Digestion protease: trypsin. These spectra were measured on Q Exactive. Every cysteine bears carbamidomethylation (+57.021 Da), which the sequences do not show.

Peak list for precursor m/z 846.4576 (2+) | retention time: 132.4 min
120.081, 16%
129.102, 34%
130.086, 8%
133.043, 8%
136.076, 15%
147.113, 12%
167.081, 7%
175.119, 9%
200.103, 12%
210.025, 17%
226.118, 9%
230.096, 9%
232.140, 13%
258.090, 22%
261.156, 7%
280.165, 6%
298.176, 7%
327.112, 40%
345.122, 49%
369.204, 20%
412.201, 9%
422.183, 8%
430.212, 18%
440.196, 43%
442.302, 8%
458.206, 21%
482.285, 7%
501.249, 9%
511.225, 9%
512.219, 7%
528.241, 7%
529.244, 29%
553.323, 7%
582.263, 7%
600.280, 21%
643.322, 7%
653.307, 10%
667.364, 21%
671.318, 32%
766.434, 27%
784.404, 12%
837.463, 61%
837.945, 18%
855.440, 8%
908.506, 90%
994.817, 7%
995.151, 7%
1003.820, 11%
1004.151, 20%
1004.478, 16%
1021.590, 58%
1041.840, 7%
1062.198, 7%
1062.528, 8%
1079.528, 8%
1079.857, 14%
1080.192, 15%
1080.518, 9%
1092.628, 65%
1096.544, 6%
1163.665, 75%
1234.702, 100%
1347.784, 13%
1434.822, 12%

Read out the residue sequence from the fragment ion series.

For the precursor at m/z 846.4576 in charge state 2+, the neutral mass is 1690.901 Da.

y series, read from the C-terminus, starting from water plus a proton (19.018):
y1 175.119: +156.101 = R
y2 232.140: +57.021 = G
y3 369.204: +137.064 = H
y4 482.285: +113.081 = L/I
y5 553.323: +71.038 = A
y6 667.364: +114.041 = N
y7 766.434: +99.070 = V
y8 837.463: +71.029 = A
y9 908.506: +71.043 = A
y10 1021.590: +113.084 = L/I
y11 1092.628: +71.038 = A
y12 1163.665: +71.037 = A
y13 1234.702: +71.037 = A
y14 1347.784: +113.082 = L/I
y15 1434.822: +87.038 = S
Remaining mass between the last y ion and MH+: 257.09 = tentatively C(+57.02) + P, or E + Q, order unknown

The b-ion series, read from the N-terminus, with a start of 1.007 (one proton):
b2 258.090: +257.083 = tentatively C(+57.02) + P, or E + Q, order unknown
b3 345.122: +87.032 = S
b4 458.206: +113.084 = L/I
b5 529.244: +71.038 = A
b6 600.280: +71.036 = A
b7 671.318: +71.038 = A
b8 784.404: +113.086 = L/I
b9 855.440: +71.036 = A

The steps fix {257.083}SLAAALAAVNALHGR, where a mass stands for residues that they leave open. L stands for leucine or isoleucine, which have the same mass.

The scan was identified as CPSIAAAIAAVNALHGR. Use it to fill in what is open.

The gap of 257.083 is C[Carbamidomethyl]P, calculated 257.083.
Whole peptide: calculated 1690.894 Da, measured 1690.901.

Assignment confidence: 0.99
Fragment assignments: y13 at 1234.702 | y9 at 908.506 | y12 at 1163.665 | y11 at 1092.628 | y8 at 837.463 | y10 at 1021.590 | b3 at 345.122 | b4-H2O at 440.196 | b3-H2O at 327.112 | b7 at 671.318 | b5 at 529.244 | y7 at 766.434 | b2 at 258.090 | b4 at 458.206 | y6 at 667.364 | b6 at 600.280 | y3 at 369.204 | a4 at 430.212 | prec-NH3^2 at 837.945 | y2 at 232.140 | y14 at 1347.784 | y15 at 1434.822 | b8 at 784.404 | b7-H2O at 653.307 | a5 at 501.249 | a2 at 230.096 | y1 at 175.119 | a1 at 133.043 | b9 at 855.440 | a7 at 643.322 | y4 at 482.285 | y5 at 553.323 | PSI internal at 298.176 | PSI-H2O internal at 280.165